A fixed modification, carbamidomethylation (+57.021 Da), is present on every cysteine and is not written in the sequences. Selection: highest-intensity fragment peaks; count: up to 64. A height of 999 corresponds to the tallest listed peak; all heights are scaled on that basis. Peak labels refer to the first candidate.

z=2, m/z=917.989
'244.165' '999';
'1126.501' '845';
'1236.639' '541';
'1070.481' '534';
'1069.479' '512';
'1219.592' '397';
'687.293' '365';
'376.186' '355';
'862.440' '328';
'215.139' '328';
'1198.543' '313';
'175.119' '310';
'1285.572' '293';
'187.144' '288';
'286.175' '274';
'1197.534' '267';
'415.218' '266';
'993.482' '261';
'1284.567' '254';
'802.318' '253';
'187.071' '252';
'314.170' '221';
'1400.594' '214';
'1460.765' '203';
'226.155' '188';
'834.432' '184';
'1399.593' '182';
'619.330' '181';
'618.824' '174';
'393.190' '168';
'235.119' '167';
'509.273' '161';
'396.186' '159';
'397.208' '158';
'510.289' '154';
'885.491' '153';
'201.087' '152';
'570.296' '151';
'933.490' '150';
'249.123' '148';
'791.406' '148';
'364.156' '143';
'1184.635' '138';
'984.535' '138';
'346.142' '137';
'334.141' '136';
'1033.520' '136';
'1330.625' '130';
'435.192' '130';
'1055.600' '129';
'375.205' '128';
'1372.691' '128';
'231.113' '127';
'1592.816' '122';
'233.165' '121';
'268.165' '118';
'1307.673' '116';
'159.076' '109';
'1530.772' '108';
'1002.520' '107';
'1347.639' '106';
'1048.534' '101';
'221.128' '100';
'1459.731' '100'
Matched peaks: 244.165 (y2+ +PK), 375.205 (y3+ +M), 1002.520 (y10+), 570.296 (y11++ +H), 1236.639 (y12+ +P), 618.824 (y12++), 1307.673 (y13+ +A), 215.139 (b2+ +TL), 286.175 (b3+ +A), 415.218 (b4+ +E), 1033.520 (b10+), 1460.765 (b15+), 226.155 (y2-H2O+), 268.165 (b3-H2O+), 397.208 (b4-H2O+), 510.289 (b5-H2O+), 187.144 (a2+), 314.170 (int(LAE)), 619.330 (y12++ M+1)
Hits:
1. TLAELAPHEAATLAAMPK: 0.99
Chemical formula: C81H135N21O25S
Intensity explained: 33%
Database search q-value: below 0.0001
Source protein: Penicillin-binding protein 1A (mrca, Q5LQA6)
Observed mass: 1833.963 Da
Order not shown by the fragments: T1-L2, E9-A10, A11-A15, P17-K18
Likely also present: GEFTDSAGPGIDMYSMR (2+), giving 175.119 (y1+), 187.071 (b2+), 334.141 (b3+), 393.190 (y3+), 687.293 (y5+), 802.318 (y6+), 1069.479 (y9+), 1126.501 (y10+), 1197.534 (y11+), 1284.567 (y12+), 1399.593 (y13+)

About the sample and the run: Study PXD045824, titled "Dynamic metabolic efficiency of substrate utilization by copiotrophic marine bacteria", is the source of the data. Species in the dataset: Alteromonas macleodii and Ruegeria pomeroyi DSS-3. Proteins were cut into peptides with trypsin. Acquisition instrument: Orbitrap Fusion.